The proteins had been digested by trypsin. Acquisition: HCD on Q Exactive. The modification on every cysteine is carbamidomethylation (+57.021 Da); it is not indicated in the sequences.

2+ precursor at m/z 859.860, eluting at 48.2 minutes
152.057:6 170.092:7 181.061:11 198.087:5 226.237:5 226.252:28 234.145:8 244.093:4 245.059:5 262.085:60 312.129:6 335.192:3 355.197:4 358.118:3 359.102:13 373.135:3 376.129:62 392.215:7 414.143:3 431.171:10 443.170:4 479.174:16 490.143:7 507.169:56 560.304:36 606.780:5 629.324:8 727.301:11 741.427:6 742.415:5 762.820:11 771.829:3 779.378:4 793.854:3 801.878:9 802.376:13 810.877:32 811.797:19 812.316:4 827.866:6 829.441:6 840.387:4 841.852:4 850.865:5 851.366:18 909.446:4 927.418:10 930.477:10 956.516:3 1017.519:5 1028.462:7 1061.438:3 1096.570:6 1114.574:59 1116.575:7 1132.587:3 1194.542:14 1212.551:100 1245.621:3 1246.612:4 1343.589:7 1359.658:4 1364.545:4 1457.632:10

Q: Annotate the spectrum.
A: y2 = 234.145, y3 = 335.192, y4 = 392.215, y6 = 560.304, y7 = 727.301, y8 = 840.387, y9 = 927.418, y10 = 1028.462, y12 = 1212.551, y12++ = 606.780, y13 = 1343.589, y14 = 1457.632, b2 = 262.085, b3 = 376.129, b4 = 507.169, y7-H3PO4 = 629.324, y8-H3PO4 = 742.415, y9-H3PO4 = 829.441, y11-H3PO4 = 1017.519, y12-H3PO4 = 1114.574, y12-H2O = 1194.542, y13-H3PO4 = 1245.621, y14-H3PO4 = 1359.658, b2-CH4SO = 198.087, b2-NH3 = 245.059, b3-CH4SO = 312.129, b3-H2O = 358.118, b3-NH3 = 359.102, b4-CH4SO = 443.170, b4-NH3 = 490.143, b10-H3PO4 = 1061.438, a4 = 479.174, precursor-H3PO4++ = 810.877, precursor-CH4SO++ = 827.866

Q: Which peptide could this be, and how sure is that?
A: NM(+15.99)NMPSTSLS(+79.97)PAGTSK - 0.99

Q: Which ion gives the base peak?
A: m/z 1212.551 is assigned as y12, that is, the last 12 residues (PSTSLSPAGTSK), charge 1+.

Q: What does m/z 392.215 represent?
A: The ion y4 gives the peak at m/z 392.215; it corresponds to the last 4 residues (GTSK), charge 1+.